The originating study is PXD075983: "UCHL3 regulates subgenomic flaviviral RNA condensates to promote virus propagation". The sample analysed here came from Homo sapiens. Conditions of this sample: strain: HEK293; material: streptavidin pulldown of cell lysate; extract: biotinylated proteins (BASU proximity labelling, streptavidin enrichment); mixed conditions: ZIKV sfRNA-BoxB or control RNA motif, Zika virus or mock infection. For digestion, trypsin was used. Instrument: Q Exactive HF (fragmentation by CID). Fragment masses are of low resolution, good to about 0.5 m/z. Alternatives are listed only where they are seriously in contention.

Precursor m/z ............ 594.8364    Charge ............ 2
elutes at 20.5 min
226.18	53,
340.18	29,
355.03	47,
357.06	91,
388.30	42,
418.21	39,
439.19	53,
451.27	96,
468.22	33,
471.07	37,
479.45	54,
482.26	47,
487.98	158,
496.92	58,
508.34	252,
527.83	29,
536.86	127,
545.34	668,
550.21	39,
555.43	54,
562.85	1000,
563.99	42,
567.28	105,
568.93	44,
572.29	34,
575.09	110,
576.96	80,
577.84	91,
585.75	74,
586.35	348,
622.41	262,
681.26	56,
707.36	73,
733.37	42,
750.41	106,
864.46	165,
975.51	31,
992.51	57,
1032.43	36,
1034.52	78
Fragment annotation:
mz,ion
451.27,y1
508.34,y2
622.41,y3
750.41,y4
864.46,y5
992.51,y6
496.92,y6^2+
545.34,y7^2+
439.19,b4
567.28,b5
681.26,b6
733.37,y4-NH3
975.51,y6-NH3
550.21,b5-NH3
Ranking:
1) VPQNQNGK[TMTpro], probability 0.99
Modified residues: a TMTpro tag on K8
Calculated mass: 1187.6583 Da
Explained intensity: 41%
From protein: Nucleolin (NCL, P19338)
Neutral mass: 1187.658 Da
Order taken from the database: none